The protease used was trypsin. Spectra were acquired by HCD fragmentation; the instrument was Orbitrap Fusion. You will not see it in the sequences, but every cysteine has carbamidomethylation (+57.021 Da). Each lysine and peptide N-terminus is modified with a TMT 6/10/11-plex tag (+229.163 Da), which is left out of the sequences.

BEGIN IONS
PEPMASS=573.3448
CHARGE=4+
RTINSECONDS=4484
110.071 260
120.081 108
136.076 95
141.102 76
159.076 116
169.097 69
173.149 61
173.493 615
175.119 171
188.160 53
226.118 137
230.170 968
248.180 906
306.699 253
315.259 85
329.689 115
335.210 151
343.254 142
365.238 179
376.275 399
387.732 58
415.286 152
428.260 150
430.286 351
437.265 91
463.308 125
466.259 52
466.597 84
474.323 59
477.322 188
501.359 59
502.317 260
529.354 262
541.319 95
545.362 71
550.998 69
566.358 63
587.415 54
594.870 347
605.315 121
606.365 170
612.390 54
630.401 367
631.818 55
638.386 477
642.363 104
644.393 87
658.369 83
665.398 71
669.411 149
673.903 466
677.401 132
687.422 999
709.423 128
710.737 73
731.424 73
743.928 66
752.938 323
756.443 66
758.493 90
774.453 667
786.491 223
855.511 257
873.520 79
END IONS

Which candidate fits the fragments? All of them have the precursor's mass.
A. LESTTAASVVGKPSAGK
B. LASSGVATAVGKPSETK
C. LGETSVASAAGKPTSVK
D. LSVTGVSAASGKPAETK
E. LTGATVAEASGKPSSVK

D.

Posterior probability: 99%
Assignments:
141.102,int(PA-CO)
159.076,int(TG)
169.097,int(PA)
230.170,intact tag
315.259,a1
343.254,b1
376.275,y1
387.732,y5²⁺
415.286,int(GK)
430.286,b2
477.322,y2
501.359,a3
502.317,int(SGK)
529.354,b3
566.358,y6²⁺
594.870,y7²⁺
606.365,y3
612.390,b4-H2O
630.401,b4
638.386,y8²⁺
669.411,b5-H2O
673.903,y9²⁺
677.401,y4
687.422,b5
709.423,y10²⁺
743.928,y11-H2O²⁺
752.938,y11²⁺
756.443,y5-H2O
758.493,a6
774.453,y5
786.491,b6
855.511,b7-H2O
873.520,b7